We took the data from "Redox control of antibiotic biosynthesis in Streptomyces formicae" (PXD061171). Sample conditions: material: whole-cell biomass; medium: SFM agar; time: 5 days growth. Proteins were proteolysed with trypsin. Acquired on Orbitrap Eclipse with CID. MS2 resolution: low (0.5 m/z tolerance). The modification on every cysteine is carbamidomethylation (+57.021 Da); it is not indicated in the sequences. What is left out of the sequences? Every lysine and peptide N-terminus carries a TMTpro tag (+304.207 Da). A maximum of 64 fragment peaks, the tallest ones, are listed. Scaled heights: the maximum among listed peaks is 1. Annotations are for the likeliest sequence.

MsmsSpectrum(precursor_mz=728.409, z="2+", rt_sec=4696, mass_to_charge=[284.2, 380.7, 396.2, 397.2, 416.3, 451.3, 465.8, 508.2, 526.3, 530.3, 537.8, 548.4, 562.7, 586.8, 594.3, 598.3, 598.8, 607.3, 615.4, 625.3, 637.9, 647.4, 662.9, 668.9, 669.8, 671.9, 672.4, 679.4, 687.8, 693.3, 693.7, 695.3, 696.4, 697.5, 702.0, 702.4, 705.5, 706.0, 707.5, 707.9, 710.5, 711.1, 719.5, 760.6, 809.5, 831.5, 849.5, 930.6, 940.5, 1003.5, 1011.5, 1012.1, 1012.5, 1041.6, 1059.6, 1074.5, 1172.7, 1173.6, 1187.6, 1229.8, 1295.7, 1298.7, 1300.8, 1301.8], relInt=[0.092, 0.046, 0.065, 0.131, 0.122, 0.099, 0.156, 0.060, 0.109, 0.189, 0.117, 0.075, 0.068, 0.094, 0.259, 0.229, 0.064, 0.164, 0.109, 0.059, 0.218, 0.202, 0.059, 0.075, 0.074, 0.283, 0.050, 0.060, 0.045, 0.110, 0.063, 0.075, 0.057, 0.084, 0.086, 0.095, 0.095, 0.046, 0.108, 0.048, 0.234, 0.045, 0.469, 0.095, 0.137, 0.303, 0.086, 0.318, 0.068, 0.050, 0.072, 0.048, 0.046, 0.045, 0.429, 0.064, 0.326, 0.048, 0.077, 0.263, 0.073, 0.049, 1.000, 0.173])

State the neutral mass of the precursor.
A neutral mass of 1454.803 Da follows from (m/z − 1.00728) × 2.

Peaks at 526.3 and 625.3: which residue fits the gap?
Spacing 99.0 -> valine (V), residue mass 99.1.

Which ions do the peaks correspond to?
284.2,y3
397.2,y4
508.2,y5-H2O
526.3,y5
607.3,y6-H2O
625.3,y6
647.4,b3
719.5,parent-H2O 2+
760.6,b4
809.5,y8
831.5,b5
930.6,b6
1041.6,b7-H2O
1059.6,b7
1172.7,b8
1173.6,b8 isotope
1229.8,b9
1300.8,b10
1301.8,b10 isotope

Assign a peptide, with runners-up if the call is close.
1) NIDLAVELGAH, almost certain, 99%

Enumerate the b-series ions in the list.
b3, b4, b5, b6, b7, b8, b9 and b10.

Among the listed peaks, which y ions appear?
y3, y4, y5, y6 and y8.